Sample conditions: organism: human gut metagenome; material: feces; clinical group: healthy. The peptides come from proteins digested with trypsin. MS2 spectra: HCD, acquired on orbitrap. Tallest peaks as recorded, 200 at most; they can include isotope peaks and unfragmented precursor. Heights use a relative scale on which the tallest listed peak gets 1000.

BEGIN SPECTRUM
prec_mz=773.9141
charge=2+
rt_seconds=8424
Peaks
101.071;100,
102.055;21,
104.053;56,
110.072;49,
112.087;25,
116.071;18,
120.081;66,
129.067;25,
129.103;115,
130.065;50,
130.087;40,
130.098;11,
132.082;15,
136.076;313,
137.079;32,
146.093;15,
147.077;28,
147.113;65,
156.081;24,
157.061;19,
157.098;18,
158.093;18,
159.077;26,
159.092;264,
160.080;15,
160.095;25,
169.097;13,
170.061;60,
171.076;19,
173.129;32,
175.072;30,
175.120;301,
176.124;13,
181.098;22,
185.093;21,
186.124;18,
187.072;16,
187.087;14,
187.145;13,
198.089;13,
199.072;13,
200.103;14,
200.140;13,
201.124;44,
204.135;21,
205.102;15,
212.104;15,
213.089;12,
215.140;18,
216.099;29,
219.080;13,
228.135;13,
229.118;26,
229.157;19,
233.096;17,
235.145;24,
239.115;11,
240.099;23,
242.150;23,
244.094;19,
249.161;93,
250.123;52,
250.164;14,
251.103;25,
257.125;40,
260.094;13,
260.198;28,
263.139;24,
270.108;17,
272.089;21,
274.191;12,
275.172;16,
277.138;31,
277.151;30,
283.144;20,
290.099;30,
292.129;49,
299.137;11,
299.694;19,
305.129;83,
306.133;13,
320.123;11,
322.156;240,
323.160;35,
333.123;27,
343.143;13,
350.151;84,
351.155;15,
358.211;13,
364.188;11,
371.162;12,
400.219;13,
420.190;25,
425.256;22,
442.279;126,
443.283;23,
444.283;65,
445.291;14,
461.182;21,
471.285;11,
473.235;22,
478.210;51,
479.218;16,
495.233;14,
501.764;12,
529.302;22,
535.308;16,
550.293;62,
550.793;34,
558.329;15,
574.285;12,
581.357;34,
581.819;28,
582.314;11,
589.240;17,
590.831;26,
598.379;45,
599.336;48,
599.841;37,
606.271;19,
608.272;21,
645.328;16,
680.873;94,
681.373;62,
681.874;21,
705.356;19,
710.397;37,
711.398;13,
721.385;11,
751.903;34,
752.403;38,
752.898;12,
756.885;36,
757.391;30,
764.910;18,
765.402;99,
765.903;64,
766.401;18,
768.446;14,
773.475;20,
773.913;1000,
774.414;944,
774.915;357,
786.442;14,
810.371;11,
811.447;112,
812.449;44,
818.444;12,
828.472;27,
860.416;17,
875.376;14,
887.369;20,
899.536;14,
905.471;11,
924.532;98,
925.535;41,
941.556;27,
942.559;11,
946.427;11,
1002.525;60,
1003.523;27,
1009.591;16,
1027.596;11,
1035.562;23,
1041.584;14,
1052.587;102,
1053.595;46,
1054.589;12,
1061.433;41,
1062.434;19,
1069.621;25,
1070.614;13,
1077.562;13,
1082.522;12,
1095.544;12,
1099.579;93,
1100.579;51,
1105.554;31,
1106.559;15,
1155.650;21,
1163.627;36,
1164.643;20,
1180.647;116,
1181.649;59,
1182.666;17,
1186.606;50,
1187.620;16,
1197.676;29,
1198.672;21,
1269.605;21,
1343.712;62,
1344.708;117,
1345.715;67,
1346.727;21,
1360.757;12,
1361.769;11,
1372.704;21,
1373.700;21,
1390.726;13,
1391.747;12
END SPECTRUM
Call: WYQQLTERPAVR - 0.99
Calculated mass: 1545.8052 Da
Precursor mass error: +5.5 ppm
Explained intensity: 65%
Order taken from the database: T6-E7, P9-A10
Fragment assignments: 101.071: imm Q, 102.055: imm E, 112.087: imm R-NH3, 136.076: imm Y, 137.079: imm Y 13C, 158.093: y1-NH3, 159.092: imm W, 160.095: imm W 13C, 169.097: int(PA), 175.120: y1, 176.124: y1 13C, 187.145: int(LT-CO), 215.140: int(LT), 242.150: int(QL), 257.125: int(QQ), 274.191: y2, 292.129: int(YQ), 322.156: a2, 323.160: a2 13C, 350.151: b2, 351.155: b2 13C, 420.190: int(YQQ), 425.256: y4-NH3, 442.279: y4, 443.283: y4 13C, 461.182: b3-NH3, 471.285: y8²⁺, 478.210: b3, 535.308: y9²⁺, 581.357: y5-NH3, 589.240: b4-NH3, 590.831: y10-NH3²⁺, 598.379: y5, 599.336: y10²⁺, 599.841: y10²⁺ 13C, 606.271: b4, 680.873: y11²⁺, 681.373: y11²⁺ 13C, 681.874: y11²⁺ 13C2, 710.397: y6-NH3, 711.398: y6-NH3 13C, 764.910: p-H2O²⁺, 765.402: p-NH3²⁺, 765.903: p-NH3²⁺ 13C, 766.401: p-NH3²⁺ 13C2, 773.913: p²⁺, 774.414: p²⁺ 13C, 774.915: p²⁺ 13C2, 811.447: y7-NH3, 812.449: y7-NH3 13C, 828.472: y7, 924.532: y8-NH3, 925.535: y8-NH3 13C, 941.556: y8, 942.559: y8 13C, 1052.587: y9-NH3, 1053.595: y9-NH3 13C, 1054.589: y9-NH3 13C2, 1069.621: y9, 1105.554: b8, 1106.559: b8 13C, 1180.647: y10-NH3, 1181.649: y10-NH3 13C, 1197.676: y10, 1198.672: y10 13C, 1343.712: y11-NH3, 1344.708: a11, 1345.715: a11 13C, 1346.727: a11 13C2, 1372.704: b11, 1373.700: b11 13C